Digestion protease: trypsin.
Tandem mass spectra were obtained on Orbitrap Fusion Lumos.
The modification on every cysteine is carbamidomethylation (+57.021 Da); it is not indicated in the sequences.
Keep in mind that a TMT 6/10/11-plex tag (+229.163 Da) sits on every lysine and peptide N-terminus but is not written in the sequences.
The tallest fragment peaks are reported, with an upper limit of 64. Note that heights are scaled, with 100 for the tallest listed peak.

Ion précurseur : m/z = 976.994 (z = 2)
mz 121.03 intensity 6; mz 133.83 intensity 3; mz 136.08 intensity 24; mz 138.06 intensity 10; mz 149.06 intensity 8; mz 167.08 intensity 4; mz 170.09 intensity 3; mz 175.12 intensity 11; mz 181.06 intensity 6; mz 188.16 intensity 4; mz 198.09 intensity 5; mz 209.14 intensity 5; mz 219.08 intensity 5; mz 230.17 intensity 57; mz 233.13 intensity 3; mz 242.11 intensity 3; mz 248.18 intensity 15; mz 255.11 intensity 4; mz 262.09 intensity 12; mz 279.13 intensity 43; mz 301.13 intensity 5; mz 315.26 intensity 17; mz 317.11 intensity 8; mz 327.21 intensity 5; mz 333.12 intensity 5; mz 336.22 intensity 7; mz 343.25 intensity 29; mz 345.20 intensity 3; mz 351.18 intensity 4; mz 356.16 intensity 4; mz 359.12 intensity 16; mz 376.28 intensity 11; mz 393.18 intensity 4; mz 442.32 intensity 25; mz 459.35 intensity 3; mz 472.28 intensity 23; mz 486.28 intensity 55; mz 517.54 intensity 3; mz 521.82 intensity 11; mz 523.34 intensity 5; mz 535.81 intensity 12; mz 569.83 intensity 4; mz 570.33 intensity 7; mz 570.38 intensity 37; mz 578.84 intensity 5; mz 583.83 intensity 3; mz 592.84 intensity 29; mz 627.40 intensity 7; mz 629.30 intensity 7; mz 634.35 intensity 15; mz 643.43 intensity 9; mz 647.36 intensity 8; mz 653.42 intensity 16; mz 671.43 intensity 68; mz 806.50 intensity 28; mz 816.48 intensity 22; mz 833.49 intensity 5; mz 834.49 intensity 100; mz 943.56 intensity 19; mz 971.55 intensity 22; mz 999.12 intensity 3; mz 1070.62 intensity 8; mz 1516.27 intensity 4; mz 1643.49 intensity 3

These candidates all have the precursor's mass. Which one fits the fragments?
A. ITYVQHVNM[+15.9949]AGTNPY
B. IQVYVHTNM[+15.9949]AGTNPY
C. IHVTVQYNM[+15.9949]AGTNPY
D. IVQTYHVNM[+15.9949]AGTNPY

D: IVQTYHVNM[+15.9949]AGTNPY.

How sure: near certain
Fragment assignments:
immonium Y 136.08
int. M[+15.9949]A 219.08
tag ion 230.17
int. NM[+15.9949] 262.09
y2 279.13
int. YH 301.13
a1 315.26
int. NM[+15.9949]A 333.12
b1 343.25
int. HVN 351.18
y3 393.18
b2 442.32
b7(2+) 535.81
b3 570.38
b8-H2O(2+) 583.83
b8(2+) 592.84
a4 643.43
b4-H2O 653.42
b4 671.43
a5 806.50
b5-H2O 816.48
b5 834.49
a6 943.56
b6 971.55
b7 1070.62